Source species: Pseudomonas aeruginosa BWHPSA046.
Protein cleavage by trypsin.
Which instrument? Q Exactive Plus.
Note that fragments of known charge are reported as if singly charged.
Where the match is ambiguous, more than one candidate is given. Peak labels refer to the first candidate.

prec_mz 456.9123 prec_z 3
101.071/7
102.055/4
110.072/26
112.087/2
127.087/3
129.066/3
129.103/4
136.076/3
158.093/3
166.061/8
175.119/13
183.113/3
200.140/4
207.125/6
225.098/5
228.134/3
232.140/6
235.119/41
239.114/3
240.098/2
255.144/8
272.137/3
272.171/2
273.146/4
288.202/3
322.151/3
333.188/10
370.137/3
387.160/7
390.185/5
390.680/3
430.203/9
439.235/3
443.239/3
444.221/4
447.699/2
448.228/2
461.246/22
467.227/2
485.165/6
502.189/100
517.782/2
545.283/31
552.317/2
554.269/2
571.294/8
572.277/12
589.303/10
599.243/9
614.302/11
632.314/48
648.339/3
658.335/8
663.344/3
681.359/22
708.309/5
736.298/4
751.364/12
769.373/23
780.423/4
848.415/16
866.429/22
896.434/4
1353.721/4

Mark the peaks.
y1 175.119
y2 232.140
y3 333.188
y4 461.246
y5 589.303
b4 439.235
b5 552.317
b6 681.359
b7 780.423
y1-NH3 158.093
y4-H2O 443.239
y4-NH3 444.221
y5-H2O 571.294
y5-NH3 572.277
b6-H2O 663.344
int(HSLE) 467.227
imm. Q 101.071
imm. E 102.055
imm. H 110.072
imm. R-NH3 112.087

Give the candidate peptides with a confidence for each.
* LTHSLEVQQTGR 99%

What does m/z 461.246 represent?
Ion y4 is the peak at m/z 461.246: the last 4 residues (QTGR), charge 1+.